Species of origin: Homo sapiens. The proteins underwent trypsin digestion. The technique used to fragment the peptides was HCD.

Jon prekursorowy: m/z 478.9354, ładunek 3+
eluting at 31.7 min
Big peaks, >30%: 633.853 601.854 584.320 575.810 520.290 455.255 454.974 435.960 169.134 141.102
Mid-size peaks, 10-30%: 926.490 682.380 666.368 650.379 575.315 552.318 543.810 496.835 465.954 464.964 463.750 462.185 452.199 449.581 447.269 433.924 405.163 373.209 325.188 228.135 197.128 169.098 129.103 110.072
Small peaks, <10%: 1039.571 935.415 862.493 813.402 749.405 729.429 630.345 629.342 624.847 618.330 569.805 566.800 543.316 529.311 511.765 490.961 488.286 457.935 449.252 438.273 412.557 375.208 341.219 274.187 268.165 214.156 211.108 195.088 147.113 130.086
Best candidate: APVQLLM[Oxidation]HRPEK
Probability correct: 99%
Competing matches: none found
Calculated monoisotopic mass: 1433.7813 Da | Mass error: +2.1 ppm | Species: Homo sapiens | Order not fixed by the main ion series: P10-E11
Assigned peaks: immonium H at 110.072, y1-H2O at 129.103, y1-NH3 at 130.086, a2 at 141.102, y1 at 147.113, b2 at 169.098, b3 at 268.165, internal-PVQ at 325.188, internal-VQL at 341.219, y3 at 373.209, internal-PVQL at 438.273, y11+++ at 455.255, y7++ at 463.750, y8++ at 520.290, y4 at 529.311, y9-CH4SO++ at 552.318, y9-H2O++ at 575.315, y9-NH3++ at 575.810, y9++ at 584.320, y10-CH4SO++ at 601.854, y10-H2O++ at 624.847, y10++ at 633.853, y11-CH4SO++ at 650.379, y5 at 666.368, y11++ at 682.380, y6-CH4SO at 749.405, y6 at 813.402, y7-CH4SO at 862.493, y7 at 926.490, y8 at 1039.571